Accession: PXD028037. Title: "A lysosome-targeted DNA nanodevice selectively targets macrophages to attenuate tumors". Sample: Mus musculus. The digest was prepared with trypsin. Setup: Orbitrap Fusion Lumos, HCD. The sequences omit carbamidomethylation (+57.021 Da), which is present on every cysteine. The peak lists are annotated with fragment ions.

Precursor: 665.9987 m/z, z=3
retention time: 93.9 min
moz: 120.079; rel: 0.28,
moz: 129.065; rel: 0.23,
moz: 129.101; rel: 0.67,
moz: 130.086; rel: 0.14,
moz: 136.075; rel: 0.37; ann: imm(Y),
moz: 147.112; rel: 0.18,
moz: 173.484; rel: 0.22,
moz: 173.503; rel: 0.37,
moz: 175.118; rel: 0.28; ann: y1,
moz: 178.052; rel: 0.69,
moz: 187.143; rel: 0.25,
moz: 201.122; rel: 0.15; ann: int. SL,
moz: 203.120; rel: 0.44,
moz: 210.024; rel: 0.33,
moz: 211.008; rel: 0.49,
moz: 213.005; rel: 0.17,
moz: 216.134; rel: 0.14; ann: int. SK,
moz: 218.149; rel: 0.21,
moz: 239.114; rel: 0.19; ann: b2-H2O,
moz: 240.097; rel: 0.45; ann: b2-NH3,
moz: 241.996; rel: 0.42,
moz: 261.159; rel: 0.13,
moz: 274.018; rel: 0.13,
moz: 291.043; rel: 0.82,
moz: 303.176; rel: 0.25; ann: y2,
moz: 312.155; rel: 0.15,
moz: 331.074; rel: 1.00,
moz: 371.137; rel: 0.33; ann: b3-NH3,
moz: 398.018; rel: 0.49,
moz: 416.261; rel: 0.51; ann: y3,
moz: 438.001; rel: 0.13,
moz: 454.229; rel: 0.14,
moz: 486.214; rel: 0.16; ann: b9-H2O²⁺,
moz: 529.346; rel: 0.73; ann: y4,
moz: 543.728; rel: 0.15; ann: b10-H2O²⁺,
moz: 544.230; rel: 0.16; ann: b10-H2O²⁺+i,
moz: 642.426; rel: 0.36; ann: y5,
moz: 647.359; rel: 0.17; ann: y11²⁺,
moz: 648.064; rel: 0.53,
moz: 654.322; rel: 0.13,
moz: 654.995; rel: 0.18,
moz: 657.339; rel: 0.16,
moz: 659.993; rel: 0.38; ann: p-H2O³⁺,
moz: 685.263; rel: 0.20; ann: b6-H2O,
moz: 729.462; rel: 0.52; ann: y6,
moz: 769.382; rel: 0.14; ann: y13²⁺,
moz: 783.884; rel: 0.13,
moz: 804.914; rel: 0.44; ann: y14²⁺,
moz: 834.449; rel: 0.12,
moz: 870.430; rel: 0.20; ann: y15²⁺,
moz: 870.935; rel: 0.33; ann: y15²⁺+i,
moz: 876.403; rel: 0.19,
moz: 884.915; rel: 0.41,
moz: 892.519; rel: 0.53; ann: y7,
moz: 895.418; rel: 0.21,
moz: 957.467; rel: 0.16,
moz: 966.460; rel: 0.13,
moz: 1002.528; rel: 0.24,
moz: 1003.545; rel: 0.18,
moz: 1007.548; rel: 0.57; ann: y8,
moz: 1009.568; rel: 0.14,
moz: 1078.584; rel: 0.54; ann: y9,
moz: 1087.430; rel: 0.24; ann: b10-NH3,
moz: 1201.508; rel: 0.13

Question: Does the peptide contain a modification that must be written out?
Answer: No modification to report.

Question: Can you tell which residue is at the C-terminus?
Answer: Arginine, R.

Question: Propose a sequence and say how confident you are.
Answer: QQMAEDSKADYSLILQR, almost certain, 99%